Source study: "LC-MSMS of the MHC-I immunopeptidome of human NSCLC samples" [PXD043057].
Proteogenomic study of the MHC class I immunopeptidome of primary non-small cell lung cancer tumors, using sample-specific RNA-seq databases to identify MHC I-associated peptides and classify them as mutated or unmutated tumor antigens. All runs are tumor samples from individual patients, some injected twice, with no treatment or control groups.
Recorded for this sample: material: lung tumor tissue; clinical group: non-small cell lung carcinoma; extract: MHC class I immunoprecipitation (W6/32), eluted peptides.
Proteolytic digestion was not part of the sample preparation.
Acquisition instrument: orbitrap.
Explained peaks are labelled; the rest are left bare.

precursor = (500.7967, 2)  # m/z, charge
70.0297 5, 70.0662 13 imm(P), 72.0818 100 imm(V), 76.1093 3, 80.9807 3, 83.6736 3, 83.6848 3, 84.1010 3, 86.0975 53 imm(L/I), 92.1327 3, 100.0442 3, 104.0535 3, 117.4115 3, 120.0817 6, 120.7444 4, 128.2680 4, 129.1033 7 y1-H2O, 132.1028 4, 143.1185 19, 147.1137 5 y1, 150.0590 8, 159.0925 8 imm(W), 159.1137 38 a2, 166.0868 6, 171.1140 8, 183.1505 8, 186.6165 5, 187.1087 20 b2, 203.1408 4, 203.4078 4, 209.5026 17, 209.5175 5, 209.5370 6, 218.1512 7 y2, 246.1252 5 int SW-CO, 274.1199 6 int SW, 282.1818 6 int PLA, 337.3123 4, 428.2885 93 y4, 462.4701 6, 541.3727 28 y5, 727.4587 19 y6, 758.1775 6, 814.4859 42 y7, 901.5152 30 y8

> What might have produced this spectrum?
VSSWLPLAK (99%)

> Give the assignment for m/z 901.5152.
m/z 901.5152 is identified as y8, representing the last 8 residues (SSWLPLAK), charge 1+.

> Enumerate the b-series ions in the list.
b2.

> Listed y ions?
y1, y2, y4, y5, y6, y7 and y8.

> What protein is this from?
Alpha- and gamma-adaptin-binding protein p34 (AAGAB, Q6PD74), residues 95 to 103.